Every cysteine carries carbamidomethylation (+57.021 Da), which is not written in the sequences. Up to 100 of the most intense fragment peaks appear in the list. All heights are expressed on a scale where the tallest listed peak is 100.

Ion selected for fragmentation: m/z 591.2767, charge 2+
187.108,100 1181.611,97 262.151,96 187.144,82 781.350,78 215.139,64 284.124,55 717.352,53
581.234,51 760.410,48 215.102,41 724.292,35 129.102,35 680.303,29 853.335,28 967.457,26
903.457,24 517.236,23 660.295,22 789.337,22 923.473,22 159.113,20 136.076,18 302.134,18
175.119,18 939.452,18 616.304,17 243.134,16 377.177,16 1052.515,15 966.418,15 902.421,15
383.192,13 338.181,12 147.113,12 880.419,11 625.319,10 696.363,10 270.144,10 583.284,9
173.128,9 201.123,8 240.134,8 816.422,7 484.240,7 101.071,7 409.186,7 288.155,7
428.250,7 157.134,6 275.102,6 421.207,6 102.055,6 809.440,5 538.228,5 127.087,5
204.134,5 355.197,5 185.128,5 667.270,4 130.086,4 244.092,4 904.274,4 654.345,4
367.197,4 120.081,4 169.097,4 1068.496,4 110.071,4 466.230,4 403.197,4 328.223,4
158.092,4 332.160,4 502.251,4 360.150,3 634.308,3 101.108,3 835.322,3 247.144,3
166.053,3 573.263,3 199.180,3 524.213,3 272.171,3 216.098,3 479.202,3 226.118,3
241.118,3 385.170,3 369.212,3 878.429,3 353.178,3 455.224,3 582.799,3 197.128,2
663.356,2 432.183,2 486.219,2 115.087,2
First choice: DVSVTVGM(+15.99)DSR (99%)
Mods: oxidation on M8
Monoisotopic mass: 1180.5394 Da
Precursor error: -0.5 ppm
Matched intensity: 46%
Backbone bonds with an ion: 9 of 10
Precursor neutral mass: 1180.539 Da
Order taken from the database: D1-V2
Interpreted peaks: 175.119 (y1+), 262.151 (y2+), 377.177 (y3+), 524.213 (y4+), 581.234 (y5+), 680.303 (y6+), 781.350 (y7+), 880.419 (y8+), 967.457 (y9+), 215.102 (b2+), 302.134 (b3+), 502.251 (b5+), 158.092 (y1-NH3+), 360.150 (y3-NH3+), 517.236 (y5-CH4SO+), 616.304 (y6-CH4SO+), 717.352 (y7-CH4SO+), 816.422 (y8-CH4SO+), 903.457 (y9-CH4SO+), 284.124 (b3-H2O+), 383.192 (b4-H2O+), 484.240 (b5-H2O+), 187.108 (a2+), 270.144 (internal-SVT-H2O), 288.155 (internal-SVT)

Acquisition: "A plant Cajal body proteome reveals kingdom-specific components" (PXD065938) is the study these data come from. Sample organism: Nicotiana benthamiana. The sample: material: leaf; extract: streptavidin-enriched biotinylated proteins; treatment: biotin labelling; method: Q Exactive HF, top7; pooled peak list. The sample was digested using trypsin. Note that fragments of known charge are reported as if singly charged.